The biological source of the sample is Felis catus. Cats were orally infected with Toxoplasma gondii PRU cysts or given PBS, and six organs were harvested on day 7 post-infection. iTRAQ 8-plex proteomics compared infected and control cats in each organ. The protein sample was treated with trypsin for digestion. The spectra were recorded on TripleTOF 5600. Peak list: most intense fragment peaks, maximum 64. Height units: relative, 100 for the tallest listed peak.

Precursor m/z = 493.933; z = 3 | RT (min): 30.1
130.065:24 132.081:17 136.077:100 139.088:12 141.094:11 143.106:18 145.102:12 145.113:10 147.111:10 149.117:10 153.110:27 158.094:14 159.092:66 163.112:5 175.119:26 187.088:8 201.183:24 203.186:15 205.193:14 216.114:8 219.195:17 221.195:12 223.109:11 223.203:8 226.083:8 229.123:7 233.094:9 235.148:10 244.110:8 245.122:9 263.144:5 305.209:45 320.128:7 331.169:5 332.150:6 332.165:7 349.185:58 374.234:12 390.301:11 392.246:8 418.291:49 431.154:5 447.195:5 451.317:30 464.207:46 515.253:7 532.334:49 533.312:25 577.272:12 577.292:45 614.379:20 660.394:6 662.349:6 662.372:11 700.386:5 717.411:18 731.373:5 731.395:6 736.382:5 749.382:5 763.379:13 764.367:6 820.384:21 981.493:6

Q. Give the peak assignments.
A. y1-17 = 158.094, imm(W) = 159.092, y1 = 175.119, y2-17 = 245.122, whole tag = 305.209, y3-18 = 331.169, y3-17 = 332.150, y3 = 349.185, a1 = 390.301, b1 = 418.291, y4 = 464.207, b2 = 532.334, y5 = 577.292, b3 = 660.394, b4-17 = 700.386, b4 = 717.411, y6 = 763.379, y7 = 820.384

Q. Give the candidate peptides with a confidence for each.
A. (itraq8)-INQGWLDSSR - high, 99%

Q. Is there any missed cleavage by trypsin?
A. No missed cleavages.

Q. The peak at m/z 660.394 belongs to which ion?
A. m/z 660.394 is identified as b3, representing the first 3 residues (INQ), charge 1+.